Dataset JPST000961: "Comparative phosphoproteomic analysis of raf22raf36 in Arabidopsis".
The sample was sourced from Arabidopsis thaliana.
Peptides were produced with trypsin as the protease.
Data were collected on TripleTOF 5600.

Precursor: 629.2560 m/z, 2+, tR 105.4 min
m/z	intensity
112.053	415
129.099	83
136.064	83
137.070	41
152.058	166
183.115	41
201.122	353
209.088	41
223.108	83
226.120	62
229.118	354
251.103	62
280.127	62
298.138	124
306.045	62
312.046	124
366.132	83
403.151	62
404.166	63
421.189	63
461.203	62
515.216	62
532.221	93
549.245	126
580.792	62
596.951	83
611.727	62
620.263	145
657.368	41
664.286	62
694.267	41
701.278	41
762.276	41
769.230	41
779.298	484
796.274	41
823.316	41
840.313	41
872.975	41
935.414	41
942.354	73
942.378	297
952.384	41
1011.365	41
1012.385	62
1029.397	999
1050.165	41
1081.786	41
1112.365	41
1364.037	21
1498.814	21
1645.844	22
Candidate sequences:
- DLSYDDQC(cam)NK - 0.99
Precursor mass error: -0.4 ppm | Observed mass: 1256.497 Da | Residues whose order the peaks leave open: D1-L2, C8-K10
Interpreted peaks: 421.189 is y3+ +C(cam)NK; 549.245 is y4+ +Q; 779.298 is y6+ +DD; 942.354 is y7+ +Y; 1029.397 is y8+ +S; 229.118 is b2+ +DL; 404.166 is y3-NH3+; 532.221 is y4-NH3+; 762.276 is y6-NH3+; 1011.365 is y8-H2O+; 1012.385 is y8-NH3+; 298.138 is b3-H2O+; 461.203 is b4-H2O+; 201.122 is a2+; 620.263 is parent-H2O++; 223.108 is int SY-CO; 251.103 is int SY; 366.132 is int SYD